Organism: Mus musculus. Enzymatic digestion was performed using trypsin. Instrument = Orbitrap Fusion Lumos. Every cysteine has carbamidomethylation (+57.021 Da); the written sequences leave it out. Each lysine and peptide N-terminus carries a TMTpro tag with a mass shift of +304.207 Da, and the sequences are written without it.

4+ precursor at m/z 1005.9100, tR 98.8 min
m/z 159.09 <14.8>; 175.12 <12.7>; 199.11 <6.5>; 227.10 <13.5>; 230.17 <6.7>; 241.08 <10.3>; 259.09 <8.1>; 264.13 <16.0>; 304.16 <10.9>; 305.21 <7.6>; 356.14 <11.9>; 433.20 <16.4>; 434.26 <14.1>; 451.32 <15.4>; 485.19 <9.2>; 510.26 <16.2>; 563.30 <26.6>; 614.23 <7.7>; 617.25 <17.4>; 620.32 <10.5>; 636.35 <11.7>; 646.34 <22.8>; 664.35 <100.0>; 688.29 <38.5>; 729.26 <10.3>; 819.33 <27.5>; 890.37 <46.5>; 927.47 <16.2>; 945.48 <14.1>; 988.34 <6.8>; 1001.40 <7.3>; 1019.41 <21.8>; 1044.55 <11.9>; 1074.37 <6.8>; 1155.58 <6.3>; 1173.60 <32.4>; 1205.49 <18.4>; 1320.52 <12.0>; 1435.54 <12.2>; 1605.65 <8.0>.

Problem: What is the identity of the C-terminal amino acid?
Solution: R (arginine).

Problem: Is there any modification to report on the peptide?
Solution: Yes, the peptide bears phosphorylation on S28.

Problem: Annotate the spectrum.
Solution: imm W 159.09 | y1 175.12 | int. TP 199.11 | int. EP 227.10 | int. EE-H2O 241.08 | int. EE 259.09 | y2 304.16 | tag ion 305.21 | int. EPE 356.14 | y3 433.20 | b1 434.26 | int. EPEE 485.19 | int. PPSVE 510.26 | b2 563.30 | int. PEEEE 614.23 | y5-H3PO4 617.25 | a3 636.35 | b3-H2O 646.34 | b3 664.35 | y6-H3PO4 688.29 | int. PEEEED 729.26 | y7-H3PO4 819.33 | y8-H3PO4 890.37 | b6-H2O 927.47 | b6 945.48 | y8 988.34 | precursor-H2O++++ 1001.40 | y9-H3PO4 1019.41 | b7 1044.55 | b8-H2O 1155.58 | b8 1173.60 | y10-H3PO4 1205.49 | y11-H3PO4 1320.52 | y12-H3PO4 1435.54 | y14-H3PO4 1605.65

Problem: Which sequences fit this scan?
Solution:
1. EETPPSVEPEEEEDTEDAGLDDWEAMAS(ph)DEER: 99%

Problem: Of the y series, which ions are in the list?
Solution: y1, y2, y3 and y8.

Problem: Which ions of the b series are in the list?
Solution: b1, b2, b3, b6, b7 and b8.